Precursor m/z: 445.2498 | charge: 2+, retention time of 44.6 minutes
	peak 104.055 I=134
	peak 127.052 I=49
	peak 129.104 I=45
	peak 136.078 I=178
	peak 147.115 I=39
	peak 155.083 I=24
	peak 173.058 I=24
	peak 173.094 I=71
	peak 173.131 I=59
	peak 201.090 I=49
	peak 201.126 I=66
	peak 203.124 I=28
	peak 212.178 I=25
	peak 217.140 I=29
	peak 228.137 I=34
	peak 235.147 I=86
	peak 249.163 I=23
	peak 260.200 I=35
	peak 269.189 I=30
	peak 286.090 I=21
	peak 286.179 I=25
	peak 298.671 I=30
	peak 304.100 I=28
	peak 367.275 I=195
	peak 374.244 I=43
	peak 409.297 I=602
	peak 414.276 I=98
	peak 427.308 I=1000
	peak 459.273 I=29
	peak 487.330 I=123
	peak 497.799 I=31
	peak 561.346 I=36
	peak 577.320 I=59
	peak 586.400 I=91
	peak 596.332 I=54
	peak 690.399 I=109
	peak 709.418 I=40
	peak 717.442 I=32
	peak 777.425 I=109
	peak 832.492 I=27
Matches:
1. GDMVINLK (probable)
Chemical formula: C38H68N10O12S
Calculated mass: 888.4739 Da
Precursor mass error: +12.5 ppm
Explained intensity: 16%
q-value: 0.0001
Stretches of unproven order: G1-D2
Peaks accounted for:
| m/z | ion |
|---|---|
| 104.055 | imm M |
| 129.104 | y1-H2O |
| 147.115 | y1 |
| 173.058 | b2 |
| 260.200 | y2 |
| 286.090 | b3-H2O |
| 304.100 | b3 |
| 374.244 | y3 |
| 487.330 | y4 |
| 586.400 | y5 |
| 717.442 | y6 |

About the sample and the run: The sample: material: bacterial cells; medium: meat simulation medium; time: exponential growth phase. The peptides come from proteins digested with trypsin. Instrument used: Q Exactive HF-X. Fragmentation used: HCD.